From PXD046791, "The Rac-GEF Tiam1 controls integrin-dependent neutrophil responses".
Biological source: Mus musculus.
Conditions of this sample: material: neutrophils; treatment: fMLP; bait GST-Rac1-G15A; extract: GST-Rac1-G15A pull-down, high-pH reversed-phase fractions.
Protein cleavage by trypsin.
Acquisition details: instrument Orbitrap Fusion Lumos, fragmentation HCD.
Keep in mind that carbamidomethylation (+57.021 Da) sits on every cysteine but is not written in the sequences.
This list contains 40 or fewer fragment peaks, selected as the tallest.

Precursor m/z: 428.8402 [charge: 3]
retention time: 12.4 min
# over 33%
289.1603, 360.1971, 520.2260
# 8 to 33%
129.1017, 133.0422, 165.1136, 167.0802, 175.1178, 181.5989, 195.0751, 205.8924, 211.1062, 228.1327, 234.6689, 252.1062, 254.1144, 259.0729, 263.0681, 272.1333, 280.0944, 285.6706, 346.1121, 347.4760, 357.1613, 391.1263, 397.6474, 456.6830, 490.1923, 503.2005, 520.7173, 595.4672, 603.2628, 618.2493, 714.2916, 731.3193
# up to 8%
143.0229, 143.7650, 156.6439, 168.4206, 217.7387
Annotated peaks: 175.1178 = y1 | 289.1603 = y2 | 360.1971 = y3 | 520.2260 = y4 | 228.1327 = b2 | 490.1923 = b4 | 618.2493 = b5 | 272.1333 = y2-NH3 | 503.2005 = y4-NH3 | 252.1062 = y4-NH3++ | 603.2628 = y5-CH4SO | 731.3193 = y6-CH4SO | 211.1062 = b2-NH3 | 357.1613 = b3-H2O | 263.0681 = M[+15.9949]D internal | 391.1263 = QM[+15.9949]D internal | 133.0422 = immonium C(cam)
Best candidate: VQM[+15.9949]DQM[+15.9949]CANR (99%)
Chemical formula: C47H81N17O19S3
Mass error: -5.4 ppm
Cleavages seen: 7 of 9
Protein match: Cathepsin G (Ctsg, P28293)
Residues: 166-175
Protein's organism: Mus musculus
Residues the ladder does not order: V1-Q2, M3-D4